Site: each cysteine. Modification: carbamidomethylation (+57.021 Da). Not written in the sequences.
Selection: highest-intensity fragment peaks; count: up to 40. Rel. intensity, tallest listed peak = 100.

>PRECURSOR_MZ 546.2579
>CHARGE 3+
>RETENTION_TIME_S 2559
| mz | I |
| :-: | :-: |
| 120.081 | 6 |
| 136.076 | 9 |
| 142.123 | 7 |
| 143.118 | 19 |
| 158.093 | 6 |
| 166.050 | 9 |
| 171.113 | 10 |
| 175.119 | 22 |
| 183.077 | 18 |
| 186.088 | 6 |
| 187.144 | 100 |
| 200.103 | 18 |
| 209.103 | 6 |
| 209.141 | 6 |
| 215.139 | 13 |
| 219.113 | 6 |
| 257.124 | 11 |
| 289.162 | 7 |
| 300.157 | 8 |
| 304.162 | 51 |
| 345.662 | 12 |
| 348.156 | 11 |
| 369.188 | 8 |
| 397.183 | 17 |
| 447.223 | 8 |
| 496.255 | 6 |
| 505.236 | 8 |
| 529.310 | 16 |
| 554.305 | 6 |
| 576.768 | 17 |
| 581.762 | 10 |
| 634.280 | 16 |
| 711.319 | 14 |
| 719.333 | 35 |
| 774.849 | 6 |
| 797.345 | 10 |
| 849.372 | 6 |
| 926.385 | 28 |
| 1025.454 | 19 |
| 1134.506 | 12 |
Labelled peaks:
175.119 → y1 +R
304.162 → y2 +E
345.662 → y5++ +DRD
576.768 → y9++
634.280 → y10++ +D
719.333 → y12++ +GL
200.103 → b2 +AQ
257.124 → b3 +G
158.093 → y1-NH3
774.849 → y13-NH3++
183.077 → b2-NH3
300.157 → LDA internal
136.076 → Imm-Y
Putative IDs: {"AQGLDALYDDRDER": "99%"}
Molecular formula: C67H105N21O27
Precursor error: +1.8 ppm
Explained intensity: 38%
Cleavages seen: 7 of 13
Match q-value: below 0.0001
Source protein: Proline--tRNA ligase (proS, A1B1L0)
Protein positions: 374-387
Protein's organism: Paracoccus denitrificans
Order taken from the database: A1-Q2, A6-D9, D10-D12

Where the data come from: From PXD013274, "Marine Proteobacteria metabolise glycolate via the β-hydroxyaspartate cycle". Sample origin: Paracoccus denitrificans PD1222. Mid-exponential cells in minimal medium with succinate or glycolate; SDS lysis with heat and sonication, TCEP reduction, iodoacetamide alkylation, SP3 cleanup, trypsin digestion, C18 desalting; LC-MS/MS on Q Exactive. The sample: strain: PD1222; material: cells; time: mid-exponential phase; extract: SDS lysate, tryptic peptides (SP3). Peptides were generated by digestion with trypsin. MS/MS acquired on Q Exactive.